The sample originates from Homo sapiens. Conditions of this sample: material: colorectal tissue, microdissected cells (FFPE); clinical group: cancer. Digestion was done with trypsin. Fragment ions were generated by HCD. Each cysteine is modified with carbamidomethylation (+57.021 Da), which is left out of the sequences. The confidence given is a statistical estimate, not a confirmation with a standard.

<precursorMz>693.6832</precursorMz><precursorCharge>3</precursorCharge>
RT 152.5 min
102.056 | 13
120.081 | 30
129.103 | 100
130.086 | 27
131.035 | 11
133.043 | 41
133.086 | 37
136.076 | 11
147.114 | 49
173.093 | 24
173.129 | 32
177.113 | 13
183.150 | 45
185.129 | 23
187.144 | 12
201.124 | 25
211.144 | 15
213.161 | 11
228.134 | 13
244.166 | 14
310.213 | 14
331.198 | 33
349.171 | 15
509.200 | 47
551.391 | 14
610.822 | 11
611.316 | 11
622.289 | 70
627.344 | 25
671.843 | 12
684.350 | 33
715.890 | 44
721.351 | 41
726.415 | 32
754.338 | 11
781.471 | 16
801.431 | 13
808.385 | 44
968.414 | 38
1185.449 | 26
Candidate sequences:
- KLPIVETLGCCSVLCSDK - 99%
Elemental formula: C87H151N23O29S3
Cleavages seen: 10 of 17
Protein: Calcium-transporting ATPase type 2C member 2 (ATP2C2, O75185)
Residues: 363-380
Taxon: Homo sapiens
Measured neutral mass: 2078.028 Da
Order not fixed by the main ion series: K1-V5, E6-T7, G9-C10, S16-D17
Labelled peaks: 102.056 [Imm-E]; 129.103 [y1-H2O]; 130.086 [y1-NH3]; 133.043 [Imm-C(cam)]; 147.114 [y1]; 310.213 [int(PIV)]; 349.171 [y3]; 509.200 [y4]; 551.391 [b5]; 622.289 [y5]; 721.351 [y6]; 781.471 [b7]; 808.385 [y7]; 968.414 [y8]; 1185.449 [y10]